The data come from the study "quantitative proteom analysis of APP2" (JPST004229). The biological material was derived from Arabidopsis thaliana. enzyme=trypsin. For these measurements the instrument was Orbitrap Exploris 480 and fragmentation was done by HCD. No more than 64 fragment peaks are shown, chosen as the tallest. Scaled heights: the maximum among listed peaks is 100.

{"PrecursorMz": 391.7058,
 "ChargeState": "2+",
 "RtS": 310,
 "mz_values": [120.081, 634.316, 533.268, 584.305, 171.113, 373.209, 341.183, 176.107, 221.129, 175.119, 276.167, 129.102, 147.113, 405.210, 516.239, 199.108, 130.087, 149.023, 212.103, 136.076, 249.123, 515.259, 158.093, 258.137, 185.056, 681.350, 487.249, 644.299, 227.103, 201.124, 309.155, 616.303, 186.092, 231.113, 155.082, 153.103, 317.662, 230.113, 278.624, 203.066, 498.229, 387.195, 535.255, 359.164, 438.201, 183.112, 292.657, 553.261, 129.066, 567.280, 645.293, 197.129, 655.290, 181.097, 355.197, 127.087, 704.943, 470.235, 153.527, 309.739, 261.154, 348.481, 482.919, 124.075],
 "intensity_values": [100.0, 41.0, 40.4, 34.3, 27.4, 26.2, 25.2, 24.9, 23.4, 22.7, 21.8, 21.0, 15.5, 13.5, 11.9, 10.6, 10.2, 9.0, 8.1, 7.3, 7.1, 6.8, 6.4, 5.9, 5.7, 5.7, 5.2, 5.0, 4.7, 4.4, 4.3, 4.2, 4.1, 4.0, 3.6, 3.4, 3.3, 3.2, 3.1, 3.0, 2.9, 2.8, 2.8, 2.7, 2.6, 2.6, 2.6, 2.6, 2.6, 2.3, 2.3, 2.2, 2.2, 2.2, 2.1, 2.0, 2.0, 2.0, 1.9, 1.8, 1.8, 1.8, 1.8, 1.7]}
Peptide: TPPNPEK
Reliability: almost certain
Modified residues: none | Formula: C34H55N9O12 | Intensity explained: 31% | Bond coverage: 5 of 6 | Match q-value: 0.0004 | Observed mass: 781.397 Da | Residues the ladder does not order: P5-E6
Peak labels: 129.102: y1-18; 130.087: y1-17; 147.113: y1; 171.113: a2; 181.097: b2-18; 199.108: b2; 292.657: y5^2+; 309.155: internal-PPN; 341.183: y6^2+; 355.197: y3-18; 373.209: y3; 438.201: internal-PNPE; 487.249: y4; 535.255: internal-PPNPE; 567.280: y5-17; 584.305: y5; 681.350: y6